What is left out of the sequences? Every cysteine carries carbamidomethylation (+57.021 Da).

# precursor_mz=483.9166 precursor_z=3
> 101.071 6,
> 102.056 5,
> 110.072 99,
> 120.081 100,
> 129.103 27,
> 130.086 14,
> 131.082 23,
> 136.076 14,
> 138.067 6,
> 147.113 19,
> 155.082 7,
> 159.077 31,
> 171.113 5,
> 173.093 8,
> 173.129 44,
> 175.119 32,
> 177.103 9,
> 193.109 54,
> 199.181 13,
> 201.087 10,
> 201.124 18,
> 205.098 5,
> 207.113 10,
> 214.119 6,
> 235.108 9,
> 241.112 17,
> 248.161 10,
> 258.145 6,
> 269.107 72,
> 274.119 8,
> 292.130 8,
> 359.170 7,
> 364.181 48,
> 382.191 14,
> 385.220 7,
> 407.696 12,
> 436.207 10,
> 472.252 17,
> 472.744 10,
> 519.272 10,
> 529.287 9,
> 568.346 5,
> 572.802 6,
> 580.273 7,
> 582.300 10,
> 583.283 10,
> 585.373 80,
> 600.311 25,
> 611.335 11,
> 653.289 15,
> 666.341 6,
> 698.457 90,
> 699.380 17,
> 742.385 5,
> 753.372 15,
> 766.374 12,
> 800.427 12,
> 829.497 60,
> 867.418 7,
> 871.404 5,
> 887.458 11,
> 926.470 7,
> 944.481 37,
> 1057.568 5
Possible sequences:
#1 TGFSLGSTVQSHTK (prob. 99%)
Elemental formula: C62H100N18O22
Calculated monoisotopic mass: 1448.7260 Da
Precursor mass error: +1.4 ppm
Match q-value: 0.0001
Order not shown by the fragments: T1-G2
Ions assigned: 120.08 [immonium F], 110.07 [immonium H], 944.48 [y9], 159.08 [b2], 129.10 [y1-H2O], 600.31 [y5], 131.08 [a2], 147.11 [y1], 699.38 [y6], 472.25 [y4], 130.09 [y1-NH3], 800.43 [y7], 887.46 [y8], 582.30 [y5-H2O], 583.28 [y5-NH3], 248.16 [y2], 472.74 [y9^2], 529.29 [y10^2], 292.13 [internal GFS], 274.12 [internal GFS-H2O], 385.22 [y3], 926.47 [y9-H2O], 572.80 [y11^2], 101.07 [immonium Q], 666.34 [y13-NH3^2], 258.15 [internal SLG], 1057.57 [y10]
Likely also present: HMLPTVLR/2 at m/z 483.78, with 175.12 [y1], 269.11 [b2], 382.19 [b3], 585.37 [y5], 698.46 [y6], 829.50 [y7]

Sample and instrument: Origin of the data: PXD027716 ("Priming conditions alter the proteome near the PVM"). Biological source: Mus musculus. Sample conditions: strain: T. gondii ME49 expressing GFP and luciferase; material: bone marrow-derived dendritic cells; treatment: Toxoplasma gondii infection; time: 2 h post-infection. The protein sample was treated with trypsin for digestion. These are HCD spectra acquired on Q Exactive HF.